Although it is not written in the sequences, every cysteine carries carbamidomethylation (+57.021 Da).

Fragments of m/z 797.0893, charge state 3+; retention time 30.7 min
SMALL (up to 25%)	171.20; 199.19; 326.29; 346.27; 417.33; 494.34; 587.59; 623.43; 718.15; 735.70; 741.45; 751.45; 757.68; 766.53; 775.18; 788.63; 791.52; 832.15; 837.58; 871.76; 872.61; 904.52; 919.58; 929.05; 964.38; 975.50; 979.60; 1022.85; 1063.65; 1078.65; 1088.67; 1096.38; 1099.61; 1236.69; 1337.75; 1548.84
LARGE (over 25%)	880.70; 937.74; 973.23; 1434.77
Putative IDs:
1. VVFVANPNNPTGTVVEKEGVYR	almost certain, 99%
Intensity explained: 73%
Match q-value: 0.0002
Precursor neutral mass: 2388.246 Da
Residues the ladder does not order: G12-T13, V15-E16, G19-R22
What each peak is:
171.20 → a(2)
199.19 → b(2)
346.27 → b(3)
417.33 → a(4)
494.34 → y(4)
587.59 → y(16)³⁺
623.43 → y(5)
718.15 → y(13)²⁺
751.45 → y(6)
775.18 → y(14)²⁺
791.52 → precursor-H2O³⁺
832.15 → y(15)²⁺
880.70 → y(16)²⁺
937.74 → y(17)²⁺
973.23 → y(18)²⁺
979.60 → y(8)
1022.85 → y(19)²⁺
1078.65 → y(9)
1096.38 → y(20)²⁺
1236.69 → y(11)
1337.75 → y(12)
1434.77 → y(13)
1548.84 → y(14)

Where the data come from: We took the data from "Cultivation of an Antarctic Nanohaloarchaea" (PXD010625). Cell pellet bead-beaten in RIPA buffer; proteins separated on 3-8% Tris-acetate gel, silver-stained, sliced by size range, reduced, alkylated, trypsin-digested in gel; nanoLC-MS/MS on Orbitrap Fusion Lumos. Sample details: run type: fraction series; organism: Candidatus Nanohaloarchaeum antarcticus with Halorubrum lacusprofundi (enrichment co-culture); material: cells (whole cell protein extract); extract: SDS-PAGE gel slice, in-gel trypsin digest; fraction: gel slice below 52 kDa. Protease used: trypsin. Instrument = Orbitrap Fusion Lumos. Fragment m/z values are accurate only to about 0.5.